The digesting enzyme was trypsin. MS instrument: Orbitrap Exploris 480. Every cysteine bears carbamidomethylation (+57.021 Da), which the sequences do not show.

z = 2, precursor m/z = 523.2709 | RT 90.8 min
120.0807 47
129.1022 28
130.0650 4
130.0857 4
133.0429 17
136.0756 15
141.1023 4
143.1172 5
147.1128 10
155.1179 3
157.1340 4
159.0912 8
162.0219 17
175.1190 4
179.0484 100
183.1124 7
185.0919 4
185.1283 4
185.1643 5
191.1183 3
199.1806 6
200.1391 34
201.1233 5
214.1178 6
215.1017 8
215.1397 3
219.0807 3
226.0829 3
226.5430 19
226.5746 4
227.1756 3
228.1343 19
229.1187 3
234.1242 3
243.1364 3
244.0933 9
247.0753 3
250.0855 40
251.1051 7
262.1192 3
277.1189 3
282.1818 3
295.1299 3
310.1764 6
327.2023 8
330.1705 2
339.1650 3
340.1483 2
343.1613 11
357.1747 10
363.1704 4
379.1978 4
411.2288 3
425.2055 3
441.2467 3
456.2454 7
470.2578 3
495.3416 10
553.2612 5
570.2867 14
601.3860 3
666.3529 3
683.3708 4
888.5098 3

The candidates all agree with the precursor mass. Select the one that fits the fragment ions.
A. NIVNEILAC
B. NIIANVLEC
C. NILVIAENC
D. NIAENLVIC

Answer: A, NIVNEILAC.

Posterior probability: 0.99
Interpreted peaks: 179.0484: y1 | 250.0855: y2 | 200.1391: a2 | 228.1343: b2 | 133.0429: imm. C(cam) | 570.2867: b5 | 343.1613: internal VNE | 357.1747: internal NEI | 244.0933: internal NE | 327.2023: b3 | 456.2454: internal IVNE | 310.1764: b3-NH3 | 199.1806: internal IL-CO | 214.1178: internal VN | 553.2612: b5-NH3 | 185.1283: internal LA | 683.3708: b6 | 363.1704: y3 | 157.1340: internal LA-CO | 441.2467: b4 | 227.1756: internal IL | 339.1650: internal NEI-H2O | 470.2578: internal NEIL | 226.0829: internal NE-H2O